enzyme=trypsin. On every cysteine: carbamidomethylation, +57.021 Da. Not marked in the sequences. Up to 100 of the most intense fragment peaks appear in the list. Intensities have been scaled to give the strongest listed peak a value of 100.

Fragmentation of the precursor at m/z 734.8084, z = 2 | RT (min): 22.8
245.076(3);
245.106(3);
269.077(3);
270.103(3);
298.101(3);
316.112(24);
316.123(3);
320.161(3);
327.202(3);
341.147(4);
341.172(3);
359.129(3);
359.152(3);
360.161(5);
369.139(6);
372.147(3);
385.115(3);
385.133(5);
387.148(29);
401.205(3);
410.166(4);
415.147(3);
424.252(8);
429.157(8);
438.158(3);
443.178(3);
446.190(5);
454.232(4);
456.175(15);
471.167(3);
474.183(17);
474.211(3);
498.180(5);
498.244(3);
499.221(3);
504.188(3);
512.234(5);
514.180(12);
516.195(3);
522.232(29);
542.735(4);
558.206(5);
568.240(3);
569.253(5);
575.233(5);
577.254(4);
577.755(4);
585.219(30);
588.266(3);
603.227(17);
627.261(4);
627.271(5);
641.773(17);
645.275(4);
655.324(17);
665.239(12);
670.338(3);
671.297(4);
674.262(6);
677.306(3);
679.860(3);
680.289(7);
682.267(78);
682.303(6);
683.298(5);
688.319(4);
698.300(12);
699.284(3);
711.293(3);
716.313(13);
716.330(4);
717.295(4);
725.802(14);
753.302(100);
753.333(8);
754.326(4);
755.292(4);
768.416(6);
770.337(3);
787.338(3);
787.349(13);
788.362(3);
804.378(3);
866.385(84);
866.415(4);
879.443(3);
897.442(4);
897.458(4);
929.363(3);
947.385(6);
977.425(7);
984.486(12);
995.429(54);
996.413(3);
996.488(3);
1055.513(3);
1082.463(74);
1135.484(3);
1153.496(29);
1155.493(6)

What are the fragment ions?
245.076 [internal-DE]; 298.101 [b3-H2O]; 316.112 [b3]; 327.202 [y3-H3PO4]; 369.139 [b4-H2O]; 387.148 [b4]; 401.205 [internal-ASEL]; 424.252 [y4-H3PO4]; 446.190 [a5]; 456.175 [b5-H2O]; 474.183 [b5]; 522.232 [y4]; 568.240 [y10-H2O++]; 575.233 [a6]; 577.254 [y10++]; 577.755 [y10++ 13C]; 585.219 [b6-H2O]; 603.227 [b6]; 641.773 [y11++]; 655.324 [y6-H3PO4]; 665.239 [y5-NH3]; 682.267 [y5]; 688.319 [a7]; 698.300 [b7-H2O]; 699.284 [y12++]; 716.313 [b7]; 725.802 [prec-H2O++]; 753.302 [y6]; 768.416 [y7-H3PO4]; 787.349 [b8]; 866.385 [y7]; 897.458 [y8-H3PO4]; 929.363 [b9-H2O]; 947.385 [b9]; 977.425 [y8-H2O]; 984.486 [y9-H3PO4]; 995.429 [y8]; 1055.513 [y10-H3PO4]; 1082.463 [y9]; 1135.484 [y10-H2O]; 1153.496 [y10]

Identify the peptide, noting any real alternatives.
ADEASELACPT(ph)PK [99%]

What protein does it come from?
Fatty acid synthase (FASN, P49327), residues 2194 to 2206.

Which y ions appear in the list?
y4, y5, y6, y7, y8, y9, y10, y11 and y12.

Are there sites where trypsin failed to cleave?
Missed cleavages: none.